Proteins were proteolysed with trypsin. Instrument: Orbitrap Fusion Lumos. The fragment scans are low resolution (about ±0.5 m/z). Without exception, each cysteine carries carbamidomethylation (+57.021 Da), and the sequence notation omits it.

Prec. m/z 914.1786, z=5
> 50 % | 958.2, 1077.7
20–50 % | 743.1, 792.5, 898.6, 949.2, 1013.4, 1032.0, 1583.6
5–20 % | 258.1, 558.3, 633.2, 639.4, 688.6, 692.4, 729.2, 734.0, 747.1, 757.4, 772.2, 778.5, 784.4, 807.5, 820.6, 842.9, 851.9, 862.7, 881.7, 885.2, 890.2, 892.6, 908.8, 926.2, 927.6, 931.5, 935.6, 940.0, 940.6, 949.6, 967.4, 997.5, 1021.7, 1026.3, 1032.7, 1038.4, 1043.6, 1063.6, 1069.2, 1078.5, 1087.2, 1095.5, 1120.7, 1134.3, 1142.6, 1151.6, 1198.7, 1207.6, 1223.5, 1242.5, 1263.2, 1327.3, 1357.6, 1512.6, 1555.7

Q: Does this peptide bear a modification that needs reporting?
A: Negative.

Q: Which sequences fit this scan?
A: MCHESLGHRESCVPDTPCLEEQPDCGKDFQCDSGQCIK - high

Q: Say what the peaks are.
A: {"y6+": 692.4, "y7+": 807.5, "y8+": 967.4, "y9+": 1095.5, "y10+": 1242.5, "y11+": 1357.6, "y14++": 851.9, "y16++": 958.2, "y20++": 1207.6, "b4+": 558.3, "b13+": 1583.6, "b13++": 792.5, "b15++": 898.6, "b16++": 949.2, "b17++": 997.5, "b18++": 1077.7, "b19++": 1134.3, "b21++": 1263.2, "a13+": 1555.7, "b22+++ or y22-H2O+++": 885.2, "b20++ or y20-H2O++": 1198.7, "b22++ or y22-H2O++": 1327.3}

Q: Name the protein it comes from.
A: Complement component C9 (C9, A0ABM5FU52), residues 94 to 131.

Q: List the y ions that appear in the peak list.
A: y6, y7, y8, y9, y10, y11, y14, y16 and y20.

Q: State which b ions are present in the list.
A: b4, b13, b15, b16, b17, b18, b19 and b21.